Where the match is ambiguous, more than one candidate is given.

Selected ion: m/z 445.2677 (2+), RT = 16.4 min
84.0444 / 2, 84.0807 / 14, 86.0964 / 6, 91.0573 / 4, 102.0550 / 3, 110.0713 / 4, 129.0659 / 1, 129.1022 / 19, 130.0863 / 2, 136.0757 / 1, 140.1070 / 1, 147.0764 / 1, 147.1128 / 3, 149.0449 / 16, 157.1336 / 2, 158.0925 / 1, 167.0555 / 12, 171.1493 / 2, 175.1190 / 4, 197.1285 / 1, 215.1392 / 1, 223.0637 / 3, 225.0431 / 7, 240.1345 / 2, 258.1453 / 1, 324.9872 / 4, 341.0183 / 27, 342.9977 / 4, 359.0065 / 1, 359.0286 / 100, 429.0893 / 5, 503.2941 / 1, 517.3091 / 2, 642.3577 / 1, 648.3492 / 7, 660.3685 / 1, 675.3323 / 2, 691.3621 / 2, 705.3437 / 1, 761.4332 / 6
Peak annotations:
* 175.1190 = y1
* 517.3091 = y4
* 648.3492 = y5
* 761.4332 = y6
* 158.0925 = y1-NH3
* 84.0807 = imm(K-NH3)
* 86.0964 = imm(L/I)
Putative IDs:
#1 KLMTK(prop)GR - 30%
#2 KLMVKDR - 5%
#3 something unlisted - 65%

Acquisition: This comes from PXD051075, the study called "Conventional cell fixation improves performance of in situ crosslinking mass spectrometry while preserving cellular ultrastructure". The study covers Escherichia coli and Homo sapiens. Digestion enzyme: trypsin. Which instrument and fragmentation? Orbitrap Eclipse and HCD.